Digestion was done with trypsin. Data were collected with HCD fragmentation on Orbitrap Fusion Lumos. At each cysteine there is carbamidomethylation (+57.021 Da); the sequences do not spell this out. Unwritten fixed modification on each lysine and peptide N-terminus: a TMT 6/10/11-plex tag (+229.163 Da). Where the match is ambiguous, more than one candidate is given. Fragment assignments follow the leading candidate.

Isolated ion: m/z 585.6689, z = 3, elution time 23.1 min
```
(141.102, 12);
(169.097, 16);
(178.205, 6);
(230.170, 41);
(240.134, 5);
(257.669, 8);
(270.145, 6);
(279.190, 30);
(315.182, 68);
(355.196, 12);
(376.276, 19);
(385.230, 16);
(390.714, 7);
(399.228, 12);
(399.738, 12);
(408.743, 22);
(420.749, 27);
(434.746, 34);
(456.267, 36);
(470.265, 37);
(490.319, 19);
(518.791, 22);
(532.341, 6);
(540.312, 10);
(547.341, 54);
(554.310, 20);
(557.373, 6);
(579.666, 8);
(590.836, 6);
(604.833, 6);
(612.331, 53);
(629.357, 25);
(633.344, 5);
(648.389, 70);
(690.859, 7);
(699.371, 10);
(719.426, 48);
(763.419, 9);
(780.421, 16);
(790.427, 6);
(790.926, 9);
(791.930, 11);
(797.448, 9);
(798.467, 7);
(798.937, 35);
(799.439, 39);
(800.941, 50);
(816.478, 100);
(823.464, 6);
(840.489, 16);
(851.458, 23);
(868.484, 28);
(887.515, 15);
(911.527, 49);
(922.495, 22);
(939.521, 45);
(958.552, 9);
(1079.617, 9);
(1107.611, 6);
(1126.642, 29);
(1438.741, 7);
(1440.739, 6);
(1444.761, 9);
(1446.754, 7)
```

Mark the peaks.
y1 376.276, y2 490.319, y3 547.341, y4 648.389, y5 719.426, y6 816.478, y6++ 408.743, y7 887.515, y8 958.552, y10 1126.642, b3++ 257.669, b4 629.357, b4++ 315.182, b6 797.448, b6++ 399.228, b7 868.484, b7++ 434.746, b8 939.521, b8++ 470.265, b9++ 518.791, b10 1107.611, b10++ 554.310, b11++ 604.833, b12++ 633.344, y6-H2O 798.467, y6-H2O++ 399.738, b4-NH3 612.331, b5-NH3++ 355.196, b6-NH3 780.421, b6-NH3++ 390.714, b7-NH3 851.458, b8-NH3 922.495, a7 840.489, a8 911.527, a10 1079.617, prec-H2O+++ 579.666, int(PA-CO) 141.102, int(PA) 169.097, int(PAA) 240.134, int(PAT) 270.145, cleaved tag 230.170

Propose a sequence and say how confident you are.
AGRDPAAAPATGNK
Confidence: high, 99%
Also possible: -

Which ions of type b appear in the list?
b3, b4, b6, b7, b8, b9, b10, b11 and b12.

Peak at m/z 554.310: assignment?
m/z: 554.310 | Ion: b10++ | Description: the first 10 residues (AGRDPAAAPA), charge 2+